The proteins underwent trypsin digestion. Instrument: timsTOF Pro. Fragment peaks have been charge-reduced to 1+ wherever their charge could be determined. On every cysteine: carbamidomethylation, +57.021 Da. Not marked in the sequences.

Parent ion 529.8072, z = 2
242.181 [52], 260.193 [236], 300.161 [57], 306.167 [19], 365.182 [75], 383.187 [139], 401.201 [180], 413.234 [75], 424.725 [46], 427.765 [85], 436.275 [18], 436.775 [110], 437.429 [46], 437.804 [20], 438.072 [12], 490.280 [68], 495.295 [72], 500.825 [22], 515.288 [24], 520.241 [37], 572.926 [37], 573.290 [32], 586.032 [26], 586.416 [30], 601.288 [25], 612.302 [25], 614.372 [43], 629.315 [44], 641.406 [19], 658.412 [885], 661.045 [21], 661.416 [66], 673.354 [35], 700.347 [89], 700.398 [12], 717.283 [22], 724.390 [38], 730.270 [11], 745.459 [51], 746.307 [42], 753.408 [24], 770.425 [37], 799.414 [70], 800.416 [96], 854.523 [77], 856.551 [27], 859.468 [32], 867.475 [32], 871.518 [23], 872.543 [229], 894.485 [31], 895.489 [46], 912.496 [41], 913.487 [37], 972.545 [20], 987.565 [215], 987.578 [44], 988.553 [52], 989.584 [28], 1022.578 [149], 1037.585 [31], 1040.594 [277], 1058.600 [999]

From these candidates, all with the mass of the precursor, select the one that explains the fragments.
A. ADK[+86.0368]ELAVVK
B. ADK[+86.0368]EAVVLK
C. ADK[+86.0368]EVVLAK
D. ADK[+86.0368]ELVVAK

Answer B: ADK[+86.0368]EAVVLK.

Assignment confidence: good
Peak annotations: 260.19 -> y2, 383.19 -> b3-H2O, 401.20 -> b3, 427.77 -> y7-H2O++, 436.78 -> y7++, 573.29 -> a5, 601.29 -> b5, 658.41 -> y6, 700.35 -> b6, 799.41 -> b7, 854.52 -> y7-H2O, 872.54 -> y7, 894.49 -> b8-H2O, 912.50 -> b8, 987.58 -> y8, 1058.60 -> precursor